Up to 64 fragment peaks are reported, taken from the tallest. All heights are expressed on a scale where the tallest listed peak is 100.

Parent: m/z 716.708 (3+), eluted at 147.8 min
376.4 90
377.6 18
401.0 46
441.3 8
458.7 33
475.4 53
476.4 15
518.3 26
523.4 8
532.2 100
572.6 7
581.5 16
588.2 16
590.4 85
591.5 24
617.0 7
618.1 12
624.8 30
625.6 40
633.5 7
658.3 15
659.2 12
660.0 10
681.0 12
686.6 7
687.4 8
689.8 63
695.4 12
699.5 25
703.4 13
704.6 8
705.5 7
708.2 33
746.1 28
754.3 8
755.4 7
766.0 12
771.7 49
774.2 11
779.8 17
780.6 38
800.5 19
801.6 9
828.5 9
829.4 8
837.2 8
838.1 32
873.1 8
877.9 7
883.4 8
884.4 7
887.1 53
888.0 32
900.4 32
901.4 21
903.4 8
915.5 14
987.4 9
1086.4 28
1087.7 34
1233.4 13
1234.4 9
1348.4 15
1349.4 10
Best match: LEGPFNIESVM(+15.99)DPIDVK(+229.16) (prob. 99%)
Elemental formula: C93[13C]4H155N20[15N]O31S
Calculated mass: 2147.1023 Da
Intensity explained: 52%
Ion assignments:
376.4: y1
475.4: y2
590.4: y3
703.4: y4
800.5: y5
401.0: y5++
915.5: y6
581.5: y8++
624.8: y9++
689.8: y10++
746.1: y11++
658.3: b6
900.4: b8
987.4: b9
1086.4: b10
1233.4: b11
779.8: b14++
887.1: b16++
686.6: y4-NH3
828.5: b15-H2O++
877.9: b16-H2O++
377.6: y1 M+1
476.4: y2 M+1
591.5: y3 M+1
801.6: y5 M+1
901.4: b8 M+1
1234.4: b11 M+1

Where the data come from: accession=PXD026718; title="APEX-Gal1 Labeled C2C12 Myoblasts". The sample was sourced from Mus musculus. Sample conditions: strain: C2C12; material: myoblast cells; treatment: APEX-galectin-1 proximity labeling; extract: streptavidin enrichment of biotinylated proteins. The protein sample was treated with trypsin for digestion. Fragmentation by CID; spectra measured on Orbitrap Fusion. Fragments were measured at unit resolution, so match them within 0.5 m/z.